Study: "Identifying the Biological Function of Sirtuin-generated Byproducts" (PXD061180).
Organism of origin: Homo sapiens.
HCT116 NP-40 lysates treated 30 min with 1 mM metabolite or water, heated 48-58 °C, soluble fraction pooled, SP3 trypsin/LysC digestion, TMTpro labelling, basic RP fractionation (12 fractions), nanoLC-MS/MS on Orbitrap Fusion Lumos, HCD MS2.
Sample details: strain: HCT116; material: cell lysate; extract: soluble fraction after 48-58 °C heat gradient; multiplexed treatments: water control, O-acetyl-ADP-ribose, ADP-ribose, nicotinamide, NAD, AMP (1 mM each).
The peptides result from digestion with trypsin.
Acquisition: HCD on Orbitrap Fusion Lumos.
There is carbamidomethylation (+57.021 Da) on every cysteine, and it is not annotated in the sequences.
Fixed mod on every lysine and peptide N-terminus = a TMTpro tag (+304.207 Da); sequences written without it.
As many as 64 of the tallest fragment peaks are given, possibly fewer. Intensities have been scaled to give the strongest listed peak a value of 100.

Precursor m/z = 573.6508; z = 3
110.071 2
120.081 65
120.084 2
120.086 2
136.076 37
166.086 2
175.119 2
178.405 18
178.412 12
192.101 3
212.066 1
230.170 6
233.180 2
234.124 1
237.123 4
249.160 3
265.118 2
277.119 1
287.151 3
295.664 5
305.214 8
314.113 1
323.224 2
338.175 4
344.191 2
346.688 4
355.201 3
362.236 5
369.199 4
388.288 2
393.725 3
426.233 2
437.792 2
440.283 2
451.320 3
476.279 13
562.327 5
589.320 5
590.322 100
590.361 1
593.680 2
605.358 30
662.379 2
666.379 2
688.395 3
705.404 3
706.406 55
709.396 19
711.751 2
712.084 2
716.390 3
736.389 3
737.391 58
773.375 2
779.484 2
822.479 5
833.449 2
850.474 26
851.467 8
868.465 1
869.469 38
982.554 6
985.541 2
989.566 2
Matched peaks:
451.320: y(1) +K
605.358: y(3) +N[Ammonia-loss]G
706.406: y(4) +T
869.469: y(5) +Y
982.554: y(6) +L
362.236: b(1) +G
476.279: b(2) +N
590.322: b(3) +N
737.391: b(4) +F
850.474: b(5) +L
688.395: y(4)-H2O
851.467: y(5)-H2O
426.233: y(5)-H2O++
833.449: b(5)-NH3
562.327: a(3)
709.396: a(4)
822.479: a(5)
237.123: int YT-CO
265.118: int YT
120.081: imm(F)
136.076: imm(Y)
305.214: intact tag
First choice: GNNFLYTN[Ammonia-loss]GK
Confidence: leaning
Alternative assignments: n/a